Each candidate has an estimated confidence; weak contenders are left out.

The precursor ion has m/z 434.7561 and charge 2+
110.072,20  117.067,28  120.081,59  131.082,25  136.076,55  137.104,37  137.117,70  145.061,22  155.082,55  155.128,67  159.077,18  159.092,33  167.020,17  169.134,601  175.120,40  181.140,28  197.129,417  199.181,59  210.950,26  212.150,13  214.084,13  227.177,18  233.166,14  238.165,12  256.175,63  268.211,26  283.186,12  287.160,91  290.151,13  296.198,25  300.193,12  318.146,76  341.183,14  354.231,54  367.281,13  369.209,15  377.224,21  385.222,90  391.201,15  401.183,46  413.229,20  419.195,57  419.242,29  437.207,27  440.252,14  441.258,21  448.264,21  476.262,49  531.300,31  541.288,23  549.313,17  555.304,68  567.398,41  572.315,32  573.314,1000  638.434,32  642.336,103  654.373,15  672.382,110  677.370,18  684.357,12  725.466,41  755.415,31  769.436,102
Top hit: VPVPGYTK(+8)
Confidence in the match: near certain
Chemical formula: C35[13C]6H65N7[15N]2O11
Calculated monoisotopic mass: 867.4946 Da
Precursor mass error: +3.6 ppm
Share of listed intensity explained: 72%
Bond coverage: 7 of 7
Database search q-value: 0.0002
Residues the ladder does not order: none
Ion assignments: 136.076 imm Y; 137.117 y_1-H2O; 155.082 int PG; 155.128 y_1; 169.134 a_2; 197.129 b_2; 238.165 y_2-H2O; 256.175 y_2; 287.160 y_5^2; 296.198 b_3; 318.146 int PGY; 385.222 y_7^2; 419.195 int PGYT; 419.242 y_3; 476.262 y_4; 555.304 y_5-H2O; 573.314 y_5; 654.373 y_6-H2O; 672.382 y_6; 769.436 y_7

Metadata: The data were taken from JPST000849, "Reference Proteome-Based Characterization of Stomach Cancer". Sample source (organism): Homo sapiens. Sample details: strain: SNU-16; material: cells; health: stomach cancer; fraction: fraction 6. Proteins were subjected to digestion with trypsin. Fragment spectra were generated by HCD and measured on Q Exactive.